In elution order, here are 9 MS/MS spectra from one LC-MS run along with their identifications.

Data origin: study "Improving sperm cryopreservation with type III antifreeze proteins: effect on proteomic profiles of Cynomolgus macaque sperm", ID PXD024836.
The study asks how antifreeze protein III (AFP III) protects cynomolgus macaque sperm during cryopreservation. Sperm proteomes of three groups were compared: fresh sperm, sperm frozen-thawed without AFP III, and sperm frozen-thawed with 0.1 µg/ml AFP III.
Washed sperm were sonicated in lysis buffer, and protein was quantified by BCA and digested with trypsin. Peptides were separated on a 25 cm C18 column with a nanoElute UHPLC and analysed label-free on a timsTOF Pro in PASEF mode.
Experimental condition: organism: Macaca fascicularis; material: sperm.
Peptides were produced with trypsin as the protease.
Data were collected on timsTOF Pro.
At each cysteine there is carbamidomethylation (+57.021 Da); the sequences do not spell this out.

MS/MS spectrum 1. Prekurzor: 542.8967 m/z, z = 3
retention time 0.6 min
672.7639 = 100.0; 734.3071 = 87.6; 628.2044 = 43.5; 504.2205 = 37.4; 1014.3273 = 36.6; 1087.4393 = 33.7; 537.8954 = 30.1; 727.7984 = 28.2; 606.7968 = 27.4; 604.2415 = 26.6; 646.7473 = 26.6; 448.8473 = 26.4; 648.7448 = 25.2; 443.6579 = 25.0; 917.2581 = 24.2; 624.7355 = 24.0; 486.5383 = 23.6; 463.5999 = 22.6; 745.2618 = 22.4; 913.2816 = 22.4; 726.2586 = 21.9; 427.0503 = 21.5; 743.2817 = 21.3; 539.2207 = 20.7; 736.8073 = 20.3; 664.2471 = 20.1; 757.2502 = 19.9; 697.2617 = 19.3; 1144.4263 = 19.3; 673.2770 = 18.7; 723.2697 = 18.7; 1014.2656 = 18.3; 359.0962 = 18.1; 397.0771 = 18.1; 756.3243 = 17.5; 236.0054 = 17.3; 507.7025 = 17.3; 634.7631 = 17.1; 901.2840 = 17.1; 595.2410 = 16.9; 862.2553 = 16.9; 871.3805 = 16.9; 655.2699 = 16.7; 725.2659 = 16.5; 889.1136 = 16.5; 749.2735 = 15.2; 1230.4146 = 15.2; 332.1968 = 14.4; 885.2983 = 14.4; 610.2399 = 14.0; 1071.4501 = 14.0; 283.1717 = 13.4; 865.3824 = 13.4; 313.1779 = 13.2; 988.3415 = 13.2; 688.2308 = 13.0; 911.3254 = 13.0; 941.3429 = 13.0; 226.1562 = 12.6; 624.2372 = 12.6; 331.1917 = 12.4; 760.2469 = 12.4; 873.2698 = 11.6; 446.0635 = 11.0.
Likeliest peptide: GPKPCTDHNCEPSK
Probability: 0.99
Formula: C65H103N21O24S2
Share of listed intensity explained: 33%
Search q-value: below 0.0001
Measured neutral mass: 1625.668 Da
Peaks accounted for: 331.19: y3 | 734.31: y6 | 871.38: y7 | 1087.44: y9 | 624.24: y10^2 | 672.76: y11^2 | 448.85: y11^3 | 736.81: y12^2 | 283.17: b3 | 756.32: b7 | 504.22: b9^2 | 648.74: b11^2 | 664.25: y11-NH3^2 | 727.80: y12-H2O^2 | 725.27: internal PCTDHN

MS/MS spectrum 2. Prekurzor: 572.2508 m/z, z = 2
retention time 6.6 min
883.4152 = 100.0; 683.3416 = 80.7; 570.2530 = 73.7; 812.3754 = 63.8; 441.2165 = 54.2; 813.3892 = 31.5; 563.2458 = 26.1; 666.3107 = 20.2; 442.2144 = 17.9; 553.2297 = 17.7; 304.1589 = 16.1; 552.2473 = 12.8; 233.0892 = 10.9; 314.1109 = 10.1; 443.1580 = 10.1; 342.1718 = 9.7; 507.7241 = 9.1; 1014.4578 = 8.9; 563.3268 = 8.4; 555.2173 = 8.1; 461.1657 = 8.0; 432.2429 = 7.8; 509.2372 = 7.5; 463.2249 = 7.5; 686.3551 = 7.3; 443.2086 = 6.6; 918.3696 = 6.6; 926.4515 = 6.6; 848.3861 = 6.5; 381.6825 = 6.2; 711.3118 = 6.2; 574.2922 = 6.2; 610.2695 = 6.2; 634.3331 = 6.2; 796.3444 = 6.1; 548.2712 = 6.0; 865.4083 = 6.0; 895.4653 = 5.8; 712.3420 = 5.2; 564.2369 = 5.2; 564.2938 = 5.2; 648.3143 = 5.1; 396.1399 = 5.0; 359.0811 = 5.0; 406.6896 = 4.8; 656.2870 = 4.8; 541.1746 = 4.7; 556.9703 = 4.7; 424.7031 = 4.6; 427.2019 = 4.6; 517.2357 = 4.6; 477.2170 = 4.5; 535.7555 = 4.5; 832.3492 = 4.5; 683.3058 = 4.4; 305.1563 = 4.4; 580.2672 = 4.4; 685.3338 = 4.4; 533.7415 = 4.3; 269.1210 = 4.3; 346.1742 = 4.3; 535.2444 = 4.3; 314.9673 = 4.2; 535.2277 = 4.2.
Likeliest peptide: EMAELEHER
Probability: 0.99
Formula: C46H74N14O18S
Share of listed intensity explained: 68%
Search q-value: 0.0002
Measured neutral mass: 1142.487 Da
Peaks accounted for: 304.16: y2 | 441.22: y3 | 570.25: y4 | 683.34: y5 | 342.17: y5^2 | 812.38: y6 | 406.69: y6^2 | 883.42: y7 | 442.21: y7^2 | 1014.46: y8 | 507.72: y8^2 | 461.17: b4 | 552.25: y4-H2O | 553.23: y4-NH3 | 666.31: y5-NH3 | 865.41: y7-H2O | 314.11: b3-H2O | 443.16: b4-H2O | 233.09: a2 | 563.25: parent-H2O^2 | 443.21: internal AELE

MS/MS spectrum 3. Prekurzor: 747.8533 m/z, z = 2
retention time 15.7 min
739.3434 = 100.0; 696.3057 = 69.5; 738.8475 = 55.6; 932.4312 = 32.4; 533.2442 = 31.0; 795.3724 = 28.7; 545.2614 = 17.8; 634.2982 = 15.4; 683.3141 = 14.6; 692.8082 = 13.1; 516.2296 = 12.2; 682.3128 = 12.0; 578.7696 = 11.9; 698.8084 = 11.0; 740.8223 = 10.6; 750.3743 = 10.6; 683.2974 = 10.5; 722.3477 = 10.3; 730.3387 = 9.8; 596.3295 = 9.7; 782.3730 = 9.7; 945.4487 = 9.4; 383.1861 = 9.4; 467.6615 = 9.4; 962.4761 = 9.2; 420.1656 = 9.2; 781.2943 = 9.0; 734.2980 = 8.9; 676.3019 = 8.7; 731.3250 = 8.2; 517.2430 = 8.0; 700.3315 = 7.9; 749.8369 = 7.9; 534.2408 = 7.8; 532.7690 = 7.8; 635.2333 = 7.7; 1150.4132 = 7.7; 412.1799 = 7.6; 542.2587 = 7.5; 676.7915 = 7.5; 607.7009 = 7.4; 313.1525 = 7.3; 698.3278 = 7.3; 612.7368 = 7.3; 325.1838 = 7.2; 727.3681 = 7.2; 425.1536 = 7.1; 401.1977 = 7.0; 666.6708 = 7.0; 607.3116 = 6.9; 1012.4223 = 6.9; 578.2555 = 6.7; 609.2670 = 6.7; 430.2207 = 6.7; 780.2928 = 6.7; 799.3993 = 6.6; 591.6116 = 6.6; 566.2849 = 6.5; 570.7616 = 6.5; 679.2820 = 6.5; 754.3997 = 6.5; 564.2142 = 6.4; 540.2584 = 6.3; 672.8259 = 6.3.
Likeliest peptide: QTLGYHVYPTCR
Probability: 0.90
Formula: C66H99N19O19S
Share of listed intensity explained: 48%
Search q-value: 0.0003
Measured neutral mass: 1493.692 Da
Peaks accounted for: 533.24: y4 | 696.31: y5 | 795.37: y6 | 932.43: y7 | 700.33: b6 | 799.40: b7 | 679.28: y5-NH3 | 325.18: b3-H2O | 383.19: b4-NH3 | 545.26: b5-H2O | 683.31: b6-NH3 | 782.37: b7-NH3 | 738.85: parent-H2O^2 | 739.34: parent-NH3^2

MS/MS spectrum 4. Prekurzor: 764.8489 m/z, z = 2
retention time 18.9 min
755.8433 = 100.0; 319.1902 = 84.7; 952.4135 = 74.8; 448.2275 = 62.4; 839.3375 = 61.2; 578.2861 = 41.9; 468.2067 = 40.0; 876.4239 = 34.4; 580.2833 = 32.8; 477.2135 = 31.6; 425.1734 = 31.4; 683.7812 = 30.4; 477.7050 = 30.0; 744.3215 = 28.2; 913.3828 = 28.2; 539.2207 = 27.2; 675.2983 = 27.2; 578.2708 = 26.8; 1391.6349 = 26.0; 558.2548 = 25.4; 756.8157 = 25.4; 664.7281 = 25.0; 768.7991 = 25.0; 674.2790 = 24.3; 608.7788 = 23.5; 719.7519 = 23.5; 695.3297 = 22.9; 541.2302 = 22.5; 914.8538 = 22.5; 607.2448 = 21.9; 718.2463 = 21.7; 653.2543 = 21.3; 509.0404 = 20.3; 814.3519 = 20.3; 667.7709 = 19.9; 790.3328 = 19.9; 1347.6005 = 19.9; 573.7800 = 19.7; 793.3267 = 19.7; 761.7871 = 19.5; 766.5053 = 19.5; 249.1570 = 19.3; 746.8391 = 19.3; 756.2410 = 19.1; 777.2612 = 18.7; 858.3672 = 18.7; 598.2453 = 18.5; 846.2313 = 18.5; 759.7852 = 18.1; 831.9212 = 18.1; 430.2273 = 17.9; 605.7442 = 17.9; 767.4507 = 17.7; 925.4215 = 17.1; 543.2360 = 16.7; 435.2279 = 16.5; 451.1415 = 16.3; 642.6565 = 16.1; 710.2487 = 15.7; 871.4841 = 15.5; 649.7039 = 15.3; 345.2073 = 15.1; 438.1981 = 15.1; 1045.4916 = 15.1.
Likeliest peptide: HSAENNWIEEATK
Probability: 0.99
Formula: C65H97N19O24
Share of listed intensity explained: 38%
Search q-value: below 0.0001
Measured neutral mass: 1527.683 Da
Peaks accounted for: 319.19: y3 | 448.23: y4 | 876.42: y7 | 1391.63: y12 | 425.17: b4 | 539.22: b5 | 653.25: b6 | 839.34: b7 | 952.41: b8 | 541.23: b9^2 | 605.74: b10^2 | 430.23: y4-H2O | 608.78: y10-NH3^2 | 468.21: b8-NH3^2 | 755.84: parent-H2O^2

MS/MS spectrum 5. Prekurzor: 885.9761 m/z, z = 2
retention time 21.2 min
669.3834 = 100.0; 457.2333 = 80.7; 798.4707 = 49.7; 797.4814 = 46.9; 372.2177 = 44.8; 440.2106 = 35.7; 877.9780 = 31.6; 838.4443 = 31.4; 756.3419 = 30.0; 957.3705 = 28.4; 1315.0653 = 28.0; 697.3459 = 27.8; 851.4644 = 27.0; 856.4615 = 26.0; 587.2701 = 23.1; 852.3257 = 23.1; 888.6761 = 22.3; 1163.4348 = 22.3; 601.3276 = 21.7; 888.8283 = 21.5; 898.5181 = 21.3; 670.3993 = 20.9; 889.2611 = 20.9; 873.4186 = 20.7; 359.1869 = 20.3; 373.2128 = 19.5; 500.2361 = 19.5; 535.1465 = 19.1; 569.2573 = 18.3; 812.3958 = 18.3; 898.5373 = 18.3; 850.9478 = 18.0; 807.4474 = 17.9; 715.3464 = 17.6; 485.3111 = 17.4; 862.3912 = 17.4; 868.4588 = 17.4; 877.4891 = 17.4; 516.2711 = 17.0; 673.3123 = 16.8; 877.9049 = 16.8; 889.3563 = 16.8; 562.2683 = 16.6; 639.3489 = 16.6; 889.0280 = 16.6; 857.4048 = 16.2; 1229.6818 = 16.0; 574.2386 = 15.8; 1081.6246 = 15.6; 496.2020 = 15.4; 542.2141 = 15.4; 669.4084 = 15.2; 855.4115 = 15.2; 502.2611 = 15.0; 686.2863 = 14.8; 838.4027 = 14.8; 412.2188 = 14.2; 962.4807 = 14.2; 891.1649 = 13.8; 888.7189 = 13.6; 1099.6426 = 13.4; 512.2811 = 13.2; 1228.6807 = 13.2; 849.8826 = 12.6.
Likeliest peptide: ASANLSETVTKPSLPQK
Probability: 0.90
Formula: C76H131N21O27
Share of listed intensity explained: 30%
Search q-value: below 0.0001
Measured neutral mass: 1769.938 Da
Peaks accounted for: 372.22: y3 | 485.31: y4 | 669.38: y6 | 797.48: y7 | 898.54: y8 | 457.23: b5 | 673.31: b7 | 873.42: b9 | 1081.62: y10-NH3 | 440.21: b5-NH3 | 756.34: b8-H2O | 855.41: b9-H2O

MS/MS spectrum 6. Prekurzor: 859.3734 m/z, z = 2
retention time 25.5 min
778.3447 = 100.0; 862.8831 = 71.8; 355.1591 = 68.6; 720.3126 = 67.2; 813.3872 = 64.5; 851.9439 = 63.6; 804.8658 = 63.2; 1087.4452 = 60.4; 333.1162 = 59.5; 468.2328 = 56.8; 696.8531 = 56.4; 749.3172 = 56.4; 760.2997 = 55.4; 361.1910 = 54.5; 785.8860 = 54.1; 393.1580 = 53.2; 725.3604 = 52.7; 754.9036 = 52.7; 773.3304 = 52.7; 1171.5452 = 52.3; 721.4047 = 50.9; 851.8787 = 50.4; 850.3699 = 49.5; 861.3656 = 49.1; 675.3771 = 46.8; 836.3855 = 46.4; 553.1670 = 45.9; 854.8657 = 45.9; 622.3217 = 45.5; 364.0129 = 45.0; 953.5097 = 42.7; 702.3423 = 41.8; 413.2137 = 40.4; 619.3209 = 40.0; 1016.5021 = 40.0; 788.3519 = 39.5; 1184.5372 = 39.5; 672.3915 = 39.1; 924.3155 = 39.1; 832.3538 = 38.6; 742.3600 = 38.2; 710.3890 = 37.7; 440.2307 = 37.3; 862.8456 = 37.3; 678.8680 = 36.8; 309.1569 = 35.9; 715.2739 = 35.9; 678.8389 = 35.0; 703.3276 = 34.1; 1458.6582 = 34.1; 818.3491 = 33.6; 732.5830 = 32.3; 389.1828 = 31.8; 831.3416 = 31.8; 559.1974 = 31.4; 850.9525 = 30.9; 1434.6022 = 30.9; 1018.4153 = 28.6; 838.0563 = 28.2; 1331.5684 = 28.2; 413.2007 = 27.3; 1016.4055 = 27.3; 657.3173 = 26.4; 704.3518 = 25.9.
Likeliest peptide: YPGAELAWCQEEHK
Probability: 0.90
Formula: C76H108N20O24S
Share of listed intensity explained: 12%
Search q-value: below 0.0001
Measured neutral mass: 1716.732 Da
Peaks accounted for: 413.21: y3 | 1016.41: y7 | 1087.45: y8 | 389.18: b4 | 702.34: b7 | 1434.60: b12 | 720.31: y12-H2O^2 | 850.37: parent-H2O^2

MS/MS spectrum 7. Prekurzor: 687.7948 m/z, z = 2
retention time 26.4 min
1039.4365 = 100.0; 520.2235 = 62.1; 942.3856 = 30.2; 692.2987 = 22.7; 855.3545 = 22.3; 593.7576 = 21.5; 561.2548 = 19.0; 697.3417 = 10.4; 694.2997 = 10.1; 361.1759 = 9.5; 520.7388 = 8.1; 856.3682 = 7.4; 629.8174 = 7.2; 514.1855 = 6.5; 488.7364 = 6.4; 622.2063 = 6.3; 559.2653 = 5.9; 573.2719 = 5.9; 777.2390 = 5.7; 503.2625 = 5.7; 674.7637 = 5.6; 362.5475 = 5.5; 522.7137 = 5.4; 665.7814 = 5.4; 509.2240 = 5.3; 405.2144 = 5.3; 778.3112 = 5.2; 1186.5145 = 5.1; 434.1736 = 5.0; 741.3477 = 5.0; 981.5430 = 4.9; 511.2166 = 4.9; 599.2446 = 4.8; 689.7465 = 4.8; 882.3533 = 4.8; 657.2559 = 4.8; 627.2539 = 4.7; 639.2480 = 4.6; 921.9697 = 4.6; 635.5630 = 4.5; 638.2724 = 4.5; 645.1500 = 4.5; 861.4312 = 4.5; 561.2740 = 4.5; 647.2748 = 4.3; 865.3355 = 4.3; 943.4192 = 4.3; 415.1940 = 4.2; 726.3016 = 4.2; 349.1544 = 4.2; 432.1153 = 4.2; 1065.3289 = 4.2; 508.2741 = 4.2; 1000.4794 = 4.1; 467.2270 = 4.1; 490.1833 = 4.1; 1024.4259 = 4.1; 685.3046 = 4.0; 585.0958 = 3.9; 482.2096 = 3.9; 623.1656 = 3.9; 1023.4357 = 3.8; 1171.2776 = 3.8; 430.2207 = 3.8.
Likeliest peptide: STFPSYMAEGER
Probability: 0.99
Formula: C59H87N15O21S
Share of listed intensity explained: 53%
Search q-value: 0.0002
Measured neutral mass: 1373.575 Da
Peaks accounted for: 361.18: y3 | 561.25: y5 | 692.30: y6 | 855.35: y7 | 942.39: y8 | 1039.44: y9 | 520.22: y9^2 | 1186.51: y10 | 593.76: y10^2 | 511.22: y9-H2O^2 | 415.19: b4-H2O

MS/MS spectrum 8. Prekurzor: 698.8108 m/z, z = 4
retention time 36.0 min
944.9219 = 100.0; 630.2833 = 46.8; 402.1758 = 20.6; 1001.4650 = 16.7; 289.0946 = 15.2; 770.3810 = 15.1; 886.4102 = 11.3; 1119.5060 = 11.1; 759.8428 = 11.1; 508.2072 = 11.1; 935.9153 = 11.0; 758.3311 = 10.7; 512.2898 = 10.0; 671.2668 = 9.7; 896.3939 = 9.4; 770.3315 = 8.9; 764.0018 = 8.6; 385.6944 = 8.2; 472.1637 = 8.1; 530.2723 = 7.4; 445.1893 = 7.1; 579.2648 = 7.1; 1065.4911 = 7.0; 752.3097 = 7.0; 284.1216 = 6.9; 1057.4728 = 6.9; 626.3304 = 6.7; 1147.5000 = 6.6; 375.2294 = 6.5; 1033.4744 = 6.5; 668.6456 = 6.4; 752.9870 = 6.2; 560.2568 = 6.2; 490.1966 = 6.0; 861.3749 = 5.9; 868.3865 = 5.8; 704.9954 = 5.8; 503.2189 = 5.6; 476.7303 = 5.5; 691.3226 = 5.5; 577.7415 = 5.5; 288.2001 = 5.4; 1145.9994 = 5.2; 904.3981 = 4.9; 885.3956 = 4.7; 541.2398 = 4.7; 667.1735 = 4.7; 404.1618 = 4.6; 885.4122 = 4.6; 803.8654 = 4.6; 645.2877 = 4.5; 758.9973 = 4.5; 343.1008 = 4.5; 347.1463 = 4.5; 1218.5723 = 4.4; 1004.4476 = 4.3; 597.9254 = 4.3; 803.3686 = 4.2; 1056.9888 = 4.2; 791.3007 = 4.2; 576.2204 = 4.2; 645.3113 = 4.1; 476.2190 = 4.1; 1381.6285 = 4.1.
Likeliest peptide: ASGMGVCQLPGESHYVSFDGSNHSIR
Probability: 0.99
Formula: C117H178N36O40S2
Share of listed intensity explained: 69%
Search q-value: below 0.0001
Measured neutral mass: 2791.214 Da
Peaks accounted for: 288.20: y2 | 375.23: y3 | 512.29: y4 | 626.33: y5 | 770.38: y7 | 385.69: y7^2 | 885.41: y8 | 1119.51: y10 | 560.26: y10^2 | 1218.57: y11 | 1381.63: y12 | 691.32: y12^2 | 759.84: y13^2 | 803.37: y14^2 | 896.39: y16^2 | 597.93: y16^3 | 944.92: y17^2 | 630.28: y17^3 | 1001.47: y18^2 | 1065.49: y19^2 | 764.00: y20^3 | 404.16: b5 | 503.22: b6 | 791.30: b8 | 904.40: b9 | 868.39: y8-NH3 | 935.92: y17-H2O^2 | 1056.99: y19-NH3^2 | 284.12: internal PGE | 289.09: internal CQ | 402.18: internal CQL | 508.21: internal PGESH | 671.27: internal PGESHY | 803.87: y14^2 isotope

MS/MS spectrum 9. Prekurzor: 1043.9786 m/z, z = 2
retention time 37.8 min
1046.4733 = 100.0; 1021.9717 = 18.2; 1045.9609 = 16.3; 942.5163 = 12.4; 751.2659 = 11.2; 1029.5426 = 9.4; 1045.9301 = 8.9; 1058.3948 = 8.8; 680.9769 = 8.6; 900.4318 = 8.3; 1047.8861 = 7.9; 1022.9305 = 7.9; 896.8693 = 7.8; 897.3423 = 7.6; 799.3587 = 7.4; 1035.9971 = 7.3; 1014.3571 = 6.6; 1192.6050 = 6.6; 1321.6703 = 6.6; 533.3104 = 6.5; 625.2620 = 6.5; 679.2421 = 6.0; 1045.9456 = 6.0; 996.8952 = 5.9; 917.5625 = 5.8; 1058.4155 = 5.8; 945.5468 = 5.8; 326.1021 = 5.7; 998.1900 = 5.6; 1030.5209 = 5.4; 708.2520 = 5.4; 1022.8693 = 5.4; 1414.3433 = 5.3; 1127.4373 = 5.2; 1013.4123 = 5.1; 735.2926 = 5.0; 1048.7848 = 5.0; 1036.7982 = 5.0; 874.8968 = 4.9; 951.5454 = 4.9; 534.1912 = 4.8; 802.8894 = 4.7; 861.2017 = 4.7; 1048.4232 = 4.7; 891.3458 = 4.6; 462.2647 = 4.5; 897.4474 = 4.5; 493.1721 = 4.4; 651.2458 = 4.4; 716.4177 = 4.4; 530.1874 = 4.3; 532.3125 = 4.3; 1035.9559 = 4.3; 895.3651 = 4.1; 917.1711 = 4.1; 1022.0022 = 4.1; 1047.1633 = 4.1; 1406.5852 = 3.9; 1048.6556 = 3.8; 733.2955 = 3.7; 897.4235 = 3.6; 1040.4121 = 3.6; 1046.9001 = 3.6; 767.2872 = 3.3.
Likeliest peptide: YMESNAAQYSPEALASVQK
Probability: 0.90
Formula: C90H139N23O32S
Share of listed intensity explained: 14%
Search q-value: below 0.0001
Measured neutral mass: 2085.943 Da
Peaks accounted for: 532.31: y5 | 716.42: y7 | 942.52: y9 | 1029.54: y10 | 1192.61: y11 | 767.29: b7 | 895.37: b8 | 1058.42: b9 | 493.17: b4-H2O | 679.24: b6-NH3 | 1040.41: b9-H2O | 1127.44: b10-H2O